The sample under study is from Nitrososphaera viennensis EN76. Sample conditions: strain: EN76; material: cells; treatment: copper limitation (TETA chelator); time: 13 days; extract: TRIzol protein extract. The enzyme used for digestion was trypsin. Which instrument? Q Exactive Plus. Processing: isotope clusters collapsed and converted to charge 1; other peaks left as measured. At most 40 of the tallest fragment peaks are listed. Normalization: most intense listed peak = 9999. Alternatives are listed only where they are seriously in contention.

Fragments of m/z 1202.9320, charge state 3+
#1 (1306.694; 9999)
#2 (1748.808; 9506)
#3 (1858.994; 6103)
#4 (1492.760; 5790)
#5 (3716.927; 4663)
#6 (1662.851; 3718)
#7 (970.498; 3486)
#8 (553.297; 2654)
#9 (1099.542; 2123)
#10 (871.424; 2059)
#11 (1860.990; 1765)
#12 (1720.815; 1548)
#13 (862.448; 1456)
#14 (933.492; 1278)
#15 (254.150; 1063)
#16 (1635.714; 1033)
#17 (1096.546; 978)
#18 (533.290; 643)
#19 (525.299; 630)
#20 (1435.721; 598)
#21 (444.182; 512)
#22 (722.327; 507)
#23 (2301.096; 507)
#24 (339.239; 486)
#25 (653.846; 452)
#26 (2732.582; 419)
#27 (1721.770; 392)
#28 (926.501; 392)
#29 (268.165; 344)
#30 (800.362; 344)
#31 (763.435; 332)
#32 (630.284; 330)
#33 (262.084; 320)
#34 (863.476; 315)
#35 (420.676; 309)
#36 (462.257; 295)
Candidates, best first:
#1 RDGDSLGGIVEC[Carbamidomethyl]TTSSLPVGLGEPIYASLEADLSK (prob. 90%)
Elemental formula: C154H252N40O57S
Error: -0.8 ppm
Explained intensity: 85%
Protein match: Chorismate synthase (aroC, A0A060HMH8)
Measured neutral mass: 3605.774 Da
Residues the ladder does not order: R1-D4, S5-I9, T13-S16, P18-V19, G20-L21, P24-I25, S28-E30, D32-K35
Peak annotations:
254.150 → internal PVG
262.084 → internal C[Carbamidomethyl]T
444.182 → b4
462.257 → y4
533.290 → y5
553.297 → internal PVGLGE
630.284 → b12^2
653.846 → y12^2
722.327 → b14-H2O^2
862.448 → y8
871.424 → b9
933.492 → y9
970.498 → b10
1096.546 → y10
1099.542 → b11
1306.694 → y12
1435.721 → y13
1492.760 → y14
1635.714 → b16
1662.851 → y16
1720.815 → a17
1748.808 → b17
1858.994 → y18
2301.096 → b23